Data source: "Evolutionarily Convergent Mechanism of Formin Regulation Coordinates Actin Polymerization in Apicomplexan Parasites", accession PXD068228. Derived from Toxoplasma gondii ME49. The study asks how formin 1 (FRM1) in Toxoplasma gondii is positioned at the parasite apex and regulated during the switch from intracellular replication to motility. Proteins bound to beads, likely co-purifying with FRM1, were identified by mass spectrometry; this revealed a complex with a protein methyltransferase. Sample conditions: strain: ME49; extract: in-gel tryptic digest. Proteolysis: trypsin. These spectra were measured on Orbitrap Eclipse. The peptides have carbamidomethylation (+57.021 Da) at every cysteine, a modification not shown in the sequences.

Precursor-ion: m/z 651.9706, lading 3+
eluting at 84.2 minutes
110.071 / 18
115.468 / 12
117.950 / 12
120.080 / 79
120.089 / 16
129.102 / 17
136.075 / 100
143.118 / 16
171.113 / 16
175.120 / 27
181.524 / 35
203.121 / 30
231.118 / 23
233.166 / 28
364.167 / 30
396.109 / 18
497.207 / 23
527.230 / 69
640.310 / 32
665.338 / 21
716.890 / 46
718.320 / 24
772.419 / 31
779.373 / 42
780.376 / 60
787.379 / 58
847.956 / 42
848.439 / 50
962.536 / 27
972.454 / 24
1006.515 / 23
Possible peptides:
  MVAVEGMYTGQFIYCGK (90%)
Elemental formula: C87H132N20O25S3; Theoretical neutral mass: 1952.8835 Da; Precursor error: +3.3 ppm; Backbone bonds with an ion: 7 of 16; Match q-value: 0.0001; Protein's organism: Toxoplasma gondii
Fragment annotation: 364.167 -> y3; 527.230 -> y4; 640.310 -> y5; 787.379 -> y6; 972.454 -> y8; 231.118 -> b2; 718.320 -> b7; 129.102 -> y1-H2O; 203.121 -> a2; 143.118 -> int(VA-CO); 171.113 -> int(VA); 120.080 -> imm(F); 136.075 -> imm(Y)